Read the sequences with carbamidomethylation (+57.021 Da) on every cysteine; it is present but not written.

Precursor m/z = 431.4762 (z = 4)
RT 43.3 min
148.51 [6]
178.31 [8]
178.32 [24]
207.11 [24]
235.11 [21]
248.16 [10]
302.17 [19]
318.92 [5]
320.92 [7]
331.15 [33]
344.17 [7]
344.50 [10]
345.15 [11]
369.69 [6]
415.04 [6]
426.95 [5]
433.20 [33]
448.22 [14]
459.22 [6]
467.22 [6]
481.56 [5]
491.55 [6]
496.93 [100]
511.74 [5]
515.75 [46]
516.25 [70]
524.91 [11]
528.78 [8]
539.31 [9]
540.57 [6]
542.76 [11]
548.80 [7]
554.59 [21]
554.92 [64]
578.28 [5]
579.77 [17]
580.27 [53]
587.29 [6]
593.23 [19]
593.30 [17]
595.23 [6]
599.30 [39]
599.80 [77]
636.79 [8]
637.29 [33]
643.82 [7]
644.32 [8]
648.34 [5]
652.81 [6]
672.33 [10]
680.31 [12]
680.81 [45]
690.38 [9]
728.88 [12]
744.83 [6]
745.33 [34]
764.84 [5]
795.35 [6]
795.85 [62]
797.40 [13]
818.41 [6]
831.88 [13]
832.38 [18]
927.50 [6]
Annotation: 548.80 -> y(10)++, 496.93 -> y(14)+++, 539.31 -> z(5), 818.41 -> z(15)++, 235.11 -> b(2), 587.29 -> c(5), 644.32 -> c(6), 927.50 -> c(9), 528.78 -> c(10)++, 593.30 -> c(11)++, 643.82 -> c(12)++, 672.33 -> c(13)++, 728.88 -> c(14)++, 207.11 -> a(2)
Matches:
* AYPTHGILGEETGLHK | 99%
Molecular formula: C77H119N21O24
Monoisotopic mass: 1721.8737 Da
Cleavages seen: 10 of 15
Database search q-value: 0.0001
Neutral mass: 1721.876 Da
Order not fixed by the main ion series: P3-H5, I7-G9, H15-K16

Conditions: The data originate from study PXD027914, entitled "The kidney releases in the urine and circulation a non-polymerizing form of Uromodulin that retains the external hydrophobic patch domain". The sample: organism: Homo sapiens; method: Orbitrap Fusion Lumos, trypsin digest, EThcD. Protease used: trypsin. Dissociation method: EThcD.